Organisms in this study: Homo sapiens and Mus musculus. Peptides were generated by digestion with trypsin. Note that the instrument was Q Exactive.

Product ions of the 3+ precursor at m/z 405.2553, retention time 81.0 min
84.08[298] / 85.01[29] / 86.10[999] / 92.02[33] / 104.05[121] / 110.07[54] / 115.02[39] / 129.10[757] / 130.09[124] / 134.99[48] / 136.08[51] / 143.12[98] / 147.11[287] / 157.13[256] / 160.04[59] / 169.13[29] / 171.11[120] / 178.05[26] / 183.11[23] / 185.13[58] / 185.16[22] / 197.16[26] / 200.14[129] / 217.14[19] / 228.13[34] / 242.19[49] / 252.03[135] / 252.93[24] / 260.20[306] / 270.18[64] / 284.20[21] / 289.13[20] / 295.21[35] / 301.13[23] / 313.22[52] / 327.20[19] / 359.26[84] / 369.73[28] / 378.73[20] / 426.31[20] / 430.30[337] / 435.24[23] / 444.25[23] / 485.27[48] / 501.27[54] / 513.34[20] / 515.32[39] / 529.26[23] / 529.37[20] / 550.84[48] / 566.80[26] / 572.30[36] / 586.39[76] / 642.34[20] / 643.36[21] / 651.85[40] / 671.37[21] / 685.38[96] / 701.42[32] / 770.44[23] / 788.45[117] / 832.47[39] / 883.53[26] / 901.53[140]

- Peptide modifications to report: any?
  No, there is none to report.

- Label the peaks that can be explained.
  147.11 [y1 +K]; 260.20 [y2 +L]; 359.26 [y3 +V]; 430.30 [y4 +A]; 529.37 [y5 +V]; 586.39 [y6 +G]; 701.42 [y7 +D]; 788.45 [y8 +S]; 901.53 [y9 +L]; 515.32 [y10²⁺ +K]; 550.84 [y11²⁺ +A]; 185.13 [b2 +LA]; 313.22 [b3 +K]; 426.31 [b4 +L]; 513.34 [b5 +S]; 685.38 [b7 +DG]; 129.10 [y1-H2O]; 130.09 [y1-NH3]; 242.19 [y2-H2O]; 770.44 [y8-H2O]; 295.21 [b3-H2O]; 157.13 [a2]; 143.12 [internal VA-CO]; 171.11 [internal VA]; 200.14 [internal AK]; 228.13 [internal GVA]; 270.18 [internal VAV]; 284.20 [internal AVL]; 327.20 [internal GVAV]; 84.08 [Imm-K-NH3]; 86.10 [Imm-L/I]

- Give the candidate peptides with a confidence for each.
  LAKLSDGVAVLK
Conf.: high, 99%

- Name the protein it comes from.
  60 kDa heat shock protein, mitochondrial (HSPD1, P10809, Homo sapiens), residues 394 to 405 (other genes whose proteins hold it: 1).

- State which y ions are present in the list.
  y1, y2, y3, y4, y5, y6, y7, y8, y9, y10 and y11.